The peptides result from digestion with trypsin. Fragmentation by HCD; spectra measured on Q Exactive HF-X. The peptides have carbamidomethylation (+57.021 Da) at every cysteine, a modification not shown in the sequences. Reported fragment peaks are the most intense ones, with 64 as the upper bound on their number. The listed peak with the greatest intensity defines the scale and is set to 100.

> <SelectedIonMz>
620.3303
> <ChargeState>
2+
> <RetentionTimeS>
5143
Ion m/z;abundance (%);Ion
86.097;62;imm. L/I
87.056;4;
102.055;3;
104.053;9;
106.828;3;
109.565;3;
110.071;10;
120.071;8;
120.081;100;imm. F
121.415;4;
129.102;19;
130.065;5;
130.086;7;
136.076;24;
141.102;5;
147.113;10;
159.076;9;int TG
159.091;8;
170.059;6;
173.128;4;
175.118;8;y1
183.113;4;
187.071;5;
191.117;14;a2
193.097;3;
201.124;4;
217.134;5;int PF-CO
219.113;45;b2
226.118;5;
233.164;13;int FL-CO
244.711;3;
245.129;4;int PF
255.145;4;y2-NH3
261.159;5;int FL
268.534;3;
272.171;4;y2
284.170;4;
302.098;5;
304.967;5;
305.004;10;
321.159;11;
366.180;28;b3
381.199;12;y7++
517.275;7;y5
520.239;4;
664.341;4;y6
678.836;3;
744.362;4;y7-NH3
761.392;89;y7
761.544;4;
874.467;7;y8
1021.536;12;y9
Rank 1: FAFLPFSTGPR (high)
Modifications: none | Chemical formula: C61H86N14O14 | Monoisotopic mass: 1238.6448 Da | Explained intensity: 68% | Precursor neutral mass: 1238.646 Da | Residues whose order the peaks leave open: F1-A2, S7-G9